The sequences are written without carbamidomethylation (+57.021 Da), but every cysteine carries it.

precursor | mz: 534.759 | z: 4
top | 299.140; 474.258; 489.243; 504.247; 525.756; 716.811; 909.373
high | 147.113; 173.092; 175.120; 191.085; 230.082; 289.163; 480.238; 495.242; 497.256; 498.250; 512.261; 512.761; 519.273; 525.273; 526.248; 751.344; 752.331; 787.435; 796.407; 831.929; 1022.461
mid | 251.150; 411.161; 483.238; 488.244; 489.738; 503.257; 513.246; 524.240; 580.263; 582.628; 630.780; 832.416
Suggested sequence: YYM[Oxidation]APEHLNDVNAKPTEK
Conf.: 90%
Modified residues: oxidation on M3
Formula: C94H142N24O31S
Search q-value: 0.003
Source protein: Receptor-interacting serine/threonine-protein kinase 1 (RIPK1, Q13546)
Location: 191-208
Species: Homo sapiens
Observed mass: 2135.007 Da
Order taken from the database: Y1-M3, P5-V11, N12-K14, P15-E17
Explained peaks:
| m/z | ion |
|---|---|
| 147.113 | y1+ |
| 474.258 | y4+ |
| 787.435 | y7+ |
| 796.407 | y14++ |
| 831.929 | y15++ |
| 299.140 | a2+ |

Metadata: Organism of origin: Homo sapiens. Conditions of this sample: strain: HEK293T; material: cells; genotype: overexpression of Flag-tagged human RIPK1; treatment: anti-Flag pull-down of Flag-RIPK1; extract: anti-Flag immunoprecipitate, in-gel tryptic digest. Digestion of the proteins employed trypsin. Instrument: Orbitrap Fusion; fragmentation: HCD.